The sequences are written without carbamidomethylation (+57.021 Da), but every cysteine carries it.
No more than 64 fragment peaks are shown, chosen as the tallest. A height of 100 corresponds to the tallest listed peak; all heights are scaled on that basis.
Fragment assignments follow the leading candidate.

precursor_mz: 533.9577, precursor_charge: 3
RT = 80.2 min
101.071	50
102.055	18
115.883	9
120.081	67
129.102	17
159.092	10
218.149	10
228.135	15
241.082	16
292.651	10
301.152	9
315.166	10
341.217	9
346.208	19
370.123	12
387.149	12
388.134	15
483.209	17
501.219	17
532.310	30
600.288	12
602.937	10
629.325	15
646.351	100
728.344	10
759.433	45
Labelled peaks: y2 +AK (218.149); y3 +Q (346.208); y5 +SV (532.310); y6 +N (646.351); y7 +L (759.433); b3 +EEQ[Deamidated] (388.134); b4 +I (501.219); b5 +V (600.288); b6 +Q (728.344); y1-H2O (129.102); y6-NH3 (629.325); y6-NH3^2 (315.166); b2-H2O (241.082); b3-H2O (370.123); b4-H2O (483.209); a1 (102.055); internal VQ (228.135); internal NSV (301.152); internal IVQ (341.217); imm Q (101.071)
Suggested sequence: EEQ[Deamidated]IVQLLNSVQAK
How sure: confident
Other possibilities: none found
PTMs: deamidation on Q3
Precursor mass error: -0.2 ppm
Source protein: ATP-dependent DNA/RNA helicase DHX36 (Dhx36, Q8VHK9)
Taxon: Mus musculus
Observed mass: 1598.851 Da
Order not shown by the fragments: E1-Q3, S10-V11, A13-K14

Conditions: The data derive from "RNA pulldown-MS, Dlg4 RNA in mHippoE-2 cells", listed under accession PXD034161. The sample was obtained from Mus musculus. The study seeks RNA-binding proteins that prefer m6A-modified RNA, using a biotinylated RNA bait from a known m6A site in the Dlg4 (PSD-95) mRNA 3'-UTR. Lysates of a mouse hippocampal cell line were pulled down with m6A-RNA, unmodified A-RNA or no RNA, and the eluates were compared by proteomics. Recorded for this sample: strain: mHippoE-2; material: hippocampal cell line lysate; extract: RNA pulldown, streptavidin-agarose, biotin elution. Protease for the digest: trypsin. The experiment used Q Exactive HF as its mass spectrometer.